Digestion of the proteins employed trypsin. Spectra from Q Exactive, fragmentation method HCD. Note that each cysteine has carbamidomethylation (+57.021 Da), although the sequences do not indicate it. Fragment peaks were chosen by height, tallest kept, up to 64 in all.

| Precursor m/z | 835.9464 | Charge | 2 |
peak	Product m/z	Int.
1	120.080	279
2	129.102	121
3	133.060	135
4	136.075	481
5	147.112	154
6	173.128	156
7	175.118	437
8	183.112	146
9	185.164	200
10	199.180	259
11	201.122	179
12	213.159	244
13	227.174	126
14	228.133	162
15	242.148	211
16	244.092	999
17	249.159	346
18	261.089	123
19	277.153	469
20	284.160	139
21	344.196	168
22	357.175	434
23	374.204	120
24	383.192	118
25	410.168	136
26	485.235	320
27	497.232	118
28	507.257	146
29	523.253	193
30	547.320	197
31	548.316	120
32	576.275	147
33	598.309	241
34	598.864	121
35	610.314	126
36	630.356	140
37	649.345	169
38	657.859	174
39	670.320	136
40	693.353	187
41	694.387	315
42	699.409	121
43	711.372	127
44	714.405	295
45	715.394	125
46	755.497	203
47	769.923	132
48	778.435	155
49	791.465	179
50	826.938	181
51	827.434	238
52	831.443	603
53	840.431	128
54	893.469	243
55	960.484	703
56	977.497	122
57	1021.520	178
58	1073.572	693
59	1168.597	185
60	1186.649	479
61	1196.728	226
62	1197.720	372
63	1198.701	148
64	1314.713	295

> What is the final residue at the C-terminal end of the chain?
R, arginine.

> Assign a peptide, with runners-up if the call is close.
1. DQLQLLEHFTTAVR (0.99)

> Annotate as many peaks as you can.
  175.118 y1
  547.320 y5
  694.387 y6
  831.443 y7
  960.484 y8
  1073.572 y9
  1186.649 y10
  1314.713 y11
  657.859 y11++
  714.405 y12++
  778.435 y13++
  244.092 b2
  357.175 b3
  485.235 b4
  598.309 b5
  840.431 b7
  977.497 b8
  649.345 y11-NH3++
  769.923 y13-NH3++
  826.938 prec-H2O++
  827.434 prec-NH3++
  199.180 int LL-CO
  227.174 int LL
  242.148 int QL
  120.080 F immonium

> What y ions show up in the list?
y1, y5, y6, y7, y8, y9, y10, y11, y12 and y13.